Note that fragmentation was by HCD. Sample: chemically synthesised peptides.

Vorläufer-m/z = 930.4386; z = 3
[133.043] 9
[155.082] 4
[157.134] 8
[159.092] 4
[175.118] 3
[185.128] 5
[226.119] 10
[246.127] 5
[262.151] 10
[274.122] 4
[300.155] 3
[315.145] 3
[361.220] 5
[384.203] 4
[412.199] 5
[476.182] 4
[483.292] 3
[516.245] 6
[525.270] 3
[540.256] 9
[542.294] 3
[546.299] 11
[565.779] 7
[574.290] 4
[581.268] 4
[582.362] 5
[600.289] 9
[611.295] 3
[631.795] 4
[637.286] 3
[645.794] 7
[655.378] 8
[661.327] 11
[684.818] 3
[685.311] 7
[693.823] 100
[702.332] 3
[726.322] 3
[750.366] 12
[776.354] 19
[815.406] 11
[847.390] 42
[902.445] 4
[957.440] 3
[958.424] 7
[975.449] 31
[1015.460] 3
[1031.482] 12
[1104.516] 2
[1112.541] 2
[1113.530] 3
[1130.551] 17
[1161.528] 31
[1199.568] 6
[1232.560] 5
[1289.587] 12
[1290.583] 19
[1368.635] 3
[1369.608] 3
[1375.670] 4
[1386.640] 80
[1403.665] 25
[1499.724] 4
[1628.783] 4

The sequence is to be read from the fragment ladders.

The precursor at m/z 930.4386, charge 3+, has a neutral mass of 2788.294 Da.

y ions: C-terminus first, starting mass water plus a proton (19.018):
y1 175.118: +156.100 = R
y2 262.151: +87.033 = S
y3 361.220: +99.069 = V
y5 546.299: +185.079 = a gap that may be A + N, or G + Q (this step gives no order)
y6 661.327: +115.028 = D
y7 776.354: +115.027 = D
y8 847.390: +71.036 = A
y9 975.449: +128.059 = Q
y10 1161.528: +186.079 = W
y11 1232.560: +71.032 = A
y12 1289.587: +57.027 = G
y13 1386.640: +97.053 = P
y14 1499.724: +113.084 = L/I
Interval from the last y ion to the full peptide (MH+): 1289.58 = residues left unassigned

Here is the b series, read from the N-terminus and starting from a proton (1.007):
b2 185.128: +184.121 = a gap that may be A + L/I (this step gives no order)
b3 300.155: +115.027 = D
b5 542.294: +242.139 = a gap that may be E + L/I, or K + N (this step gives no order)
b6 655.378: +113.084 = L/I
b7 815.406: +160.028 = C(+57.02)
b8 902.445: +87.039 = S
b9 1031.482: +129.037 = E
b10 1130.551: +99.069 = V
b11 1290.583: +160.032 = C(+57.02)
b12 1403.665: +113.082 = L/I
b ion 1628.783: +225.118 = a gap that may be P + Q (this step gives no order)

Sequence with mass gaps: [gap 184.121]D[gap 242.139]LC(cam)SEVC(cam)LPGAWQADD[gap 185.079]VSR. Leu and Ile weigh the same, so both are written L.

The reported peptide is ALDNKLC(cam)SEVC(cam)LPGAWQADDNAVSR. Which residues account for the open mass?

184.121: AL, 184.121 by calculation
242.139: NK, 242.138 by calculation
185.079: NA, 185.080 by calculation
Peptide mass: 2788.291 Da (calculated).

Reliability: 0.99
Peak annotations: 133.043 C(cam) immonium, 155.082 int(PG), 157.134 a2, 159.092 W immonium, 175.118 y1, 185.128 b2, 226.119 int(PGA), 246.127 int(LC(cam)-CO), 262.151 y2, 274.122 int(LC(cam)), 300.155 b3, 315.145 int(WQ), 361.220 y3, 412.199 int(PGAW), 476.182 int(C(cam)SEV), 516.245 b9++, 525.270 b5-NH3, 540.256 int(PGAWQ), 542.294 b5, 546.299 y5, 565.779 b10++, 581.268 y10++, 611.295 int(PGAWQA), 637.286 b11-NH3++, 645.794 b11++, 655.378 b6, 661.327 y6, 684.818 y13-H2O++, 685.311 y13-NH3++, 693.823 y13++, 702.332 b12++, 750.366 y14++, 776.354 y7, 815.406 b7, 847.390 y8, 902.445 b8, 957.440 y9-H2O, 958.424 y9-NH3, 975.449 y9, 1031.482 b9, 1112.541 b10-H2O, 1113.530 b10-NH3, 1130.551 b10, 1161.528 y10, 1232.560 y11, 1289.587 y12, 1290.583 b11, 1368.635 y13-H2O, 1369.608 y13-NH3, 1375.670 a12, 1386.640 y13, 1403.665 b12, 1499.724 y14, 1628.783 b15